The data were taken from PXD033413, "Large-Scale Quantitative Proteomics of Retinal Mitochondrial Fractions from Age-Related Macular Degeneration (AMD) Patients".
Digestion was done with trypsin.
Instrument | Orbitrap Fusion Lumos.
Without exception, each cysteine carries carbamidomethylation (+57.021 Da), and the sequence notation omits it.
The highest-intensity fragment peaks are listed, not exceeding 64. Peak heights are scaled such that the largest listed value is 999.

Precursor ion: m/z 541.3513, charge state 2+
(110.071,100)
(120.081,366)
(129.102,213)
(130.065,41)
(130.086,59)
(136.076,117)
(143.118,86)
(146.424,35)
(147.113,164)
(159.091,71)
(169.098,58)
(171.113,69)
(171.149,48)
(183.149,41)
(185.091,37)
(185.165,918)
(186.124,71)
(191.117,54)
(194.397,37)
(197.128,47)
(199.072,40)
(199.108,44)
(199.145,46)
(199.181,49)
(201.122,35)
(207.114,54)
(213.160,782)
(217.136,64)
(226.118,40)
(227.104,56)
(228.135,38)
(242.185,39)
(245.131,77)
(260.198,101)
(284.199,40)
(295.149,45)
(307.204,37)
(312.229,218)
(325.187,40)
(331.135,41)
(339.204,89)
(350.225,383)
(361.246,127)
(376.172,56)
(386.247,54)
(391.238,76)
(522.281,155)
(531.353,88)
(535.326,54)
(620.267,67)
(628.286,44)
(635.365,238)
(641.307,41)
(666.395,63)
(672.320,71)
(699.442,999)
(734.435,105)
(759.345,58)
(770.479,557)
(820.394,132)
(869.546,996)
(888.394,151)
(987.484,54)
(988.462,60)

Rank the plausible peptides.
1. LVVAPAGITLK (near certain)

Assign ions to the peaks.
| m/z | ion |
|---|---|
| 129.102 | y1-H2O |
| 130.086 | y1-NH3 |
| 143.118 | int VA-CO |
| 147.113 | y1 |
| 169.098 | int AP |
| 171.113 | int VA |
| 171.149 | int VV-CO |
| 185.165 | a2 |
| 199.145 | int VV |
| 213.160 | b2 |
| 226.118 | int PAG |
| 242.185 | y2-H2O |
| 260.198 | y2 |
| 312.229 | b3 |
| 339.204 | int VAPA |
| 350.225 | y7 2+ |
| 361.246 | y3 |
| 531.353 | y5 |
| 699.442 | y7 |
| 770.479 | y8 |
| 869.546 | y9 |

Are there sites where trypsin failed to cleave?
No missed sites.

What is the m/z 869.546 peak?
The identity of the m/z 869.546 peak is y9: the last 9 residues (VAPAGITLK), charge 1+.

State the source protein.
Inosine-5'-monophosphate dehydrogenase 2 (IMPDH2, P12268), residues 185 to 195.

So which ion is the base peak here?
The ion y7 gives the peak at m/z 699.442; it corresponds to the last 7 residues (PAGITLK), charge 1+.